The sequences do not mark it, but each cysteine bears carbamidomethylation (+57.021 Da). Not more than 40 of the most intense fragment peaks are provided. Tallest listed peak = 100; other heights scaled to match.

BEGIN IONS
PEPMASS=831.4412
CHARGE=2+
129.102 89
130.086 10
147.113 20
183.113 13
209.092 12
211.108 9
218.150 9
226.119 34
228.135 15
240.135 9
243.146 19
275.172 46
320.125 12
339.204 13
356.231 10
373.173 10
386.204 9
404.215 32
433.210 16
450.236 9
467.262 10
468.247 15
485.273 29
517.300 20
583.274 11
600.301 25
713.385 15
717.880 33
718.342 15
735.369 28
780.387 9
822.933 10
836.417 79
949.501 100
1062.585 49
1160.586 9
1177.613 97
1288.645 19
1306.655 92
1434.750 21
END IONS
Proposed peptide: unknown
Neutral mass: 1660.868 Da

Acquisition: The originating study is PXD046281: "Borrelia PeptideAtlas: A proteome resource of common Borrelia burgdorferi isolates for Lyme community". Sample species: Borreliella burgdorferi. The sample: run type: fraction series; strain: B31-5A4; extract: total proteome, high pH reversed-phase fractionation; fraction: fraction 8.